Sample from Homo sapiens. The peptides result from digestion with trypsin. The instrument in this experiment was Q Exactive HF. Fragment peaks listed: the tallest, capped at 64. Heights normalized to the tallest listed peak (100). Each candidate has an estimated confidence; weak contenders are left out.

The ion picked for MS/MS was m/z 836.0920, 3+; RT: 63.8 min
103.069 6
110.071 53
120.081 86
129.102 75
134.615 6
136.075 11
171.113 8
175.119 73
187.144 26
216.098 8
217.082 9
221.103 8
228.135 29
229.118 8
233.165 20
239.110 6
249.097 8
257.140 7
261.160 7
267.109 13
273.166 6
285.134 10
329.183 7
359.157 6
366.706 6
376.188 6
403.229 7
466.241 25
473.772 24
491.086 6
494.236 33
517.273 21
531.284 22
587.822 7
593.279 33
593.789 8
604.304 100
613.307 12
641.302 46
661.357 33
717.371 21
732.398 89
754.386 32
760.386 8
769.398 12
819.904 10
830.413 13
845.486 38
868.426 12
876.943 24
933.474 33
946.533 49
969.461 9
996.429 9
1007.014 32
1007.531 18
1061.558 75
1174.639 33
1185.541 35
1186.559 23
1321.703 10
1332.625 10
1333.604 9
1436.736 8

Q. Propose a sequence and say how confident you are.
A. LNEHFLNTTDFLDTIKSNLDR
Probability: 99%

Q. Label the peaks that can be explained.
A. immonium H 110.071, immonium F 120.081, y1 175.119, internal NT 216.098, internal TD 217.082, b2 228.135, internal LD 229.118, internal FL-CO 233.165, b4-NH3 2+ 239.110, internal EH-H2O 249.097, internal HF-CO 257.140, internal FL 261.160, internal EH 267.109, internal HF 285.134, a3 329.183, y6 2+ 366.706, internal DFL 376.188, y3 403.229, a4 466.241, y8 2+ 473.772, b4 494.236, y4 517.273, y9 2+ 531.284, y10 2+ 587.822, b10 2+ 593.279, y5 604.304, a5 613.307, b5 641.302, y11 2+ 661.357, y18 3+ 717.371, y6 732.398, b6 754.386, y13-H2O 2+ 760.386, y13 2+ 769.398, y14 2+ 819.904, p-NH3 3+ 830.413, y7 845.486, b7 868.426, y15 2+ 876.943, y16 2+ 933.474, y8 946.533, b8 969.461, y17 2+ 1007.014, y9 1061.558, y10 1174.639, b10 1185.541, y11 1321.703, b11 1332.625, y12 1436.736